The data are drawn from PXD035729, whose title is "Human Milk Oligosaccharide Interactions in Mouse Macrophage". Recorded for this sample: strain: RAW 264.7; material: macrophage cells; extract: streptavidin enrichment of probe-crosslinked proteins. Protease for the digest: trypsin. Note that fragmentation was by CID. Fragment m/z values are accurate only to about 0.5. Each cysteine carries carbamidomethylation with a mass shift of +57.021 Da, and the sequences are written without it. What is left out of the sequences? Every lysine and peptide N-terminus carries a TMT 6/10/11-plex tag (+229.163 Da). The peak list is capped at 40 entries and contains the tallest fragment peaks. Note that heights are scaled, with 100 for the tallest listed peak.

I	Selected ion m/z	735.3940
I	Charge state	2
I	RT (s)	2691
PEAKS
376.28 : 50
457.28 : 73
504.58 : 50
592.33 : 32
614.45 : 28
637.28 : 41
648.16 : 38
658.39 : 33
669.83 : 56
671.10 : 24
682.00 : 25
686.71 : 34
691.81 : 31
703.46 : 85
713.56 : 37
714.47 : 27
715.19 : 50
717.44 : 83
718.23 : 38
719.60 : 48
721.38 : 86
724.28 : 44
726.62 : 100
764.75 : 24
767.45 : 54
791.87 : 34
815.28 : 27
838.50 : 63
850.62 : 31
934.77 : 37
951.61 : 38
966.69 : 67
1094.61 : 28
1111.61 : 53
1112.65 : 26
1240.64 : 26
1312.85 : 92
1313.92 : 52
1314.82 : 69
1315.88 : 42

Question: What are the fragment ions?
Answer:
| m/z | ion |
|---|---|
| 376.28 | y1 |
| 703.46 | y4 |
| 850.62 | y5 |
| 951.61 | y6 |
| 1111.61 | y7 |
| 767.45 | b4 |
| 838.50 | b5 |
| 1094.61 | b7 |
| 614.45 | y3-H2O |
| 592.33 | a3 |
| 726.62 | prec-H2O^2 |
| 1112.65 | y7 M+1 |

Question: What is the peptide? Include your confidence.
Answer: ECTFAQQK
Assignment confidence: 99%

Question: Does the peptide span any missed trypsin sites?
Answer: None.

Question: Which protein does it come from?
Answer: Integrin alpha-4 (Itga4, Q00651), residues 867 to 874.

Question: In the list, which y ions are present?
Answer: y1, y4, y5, y6 and y7.

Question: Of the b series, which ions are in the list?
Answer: b4, b5 and b7.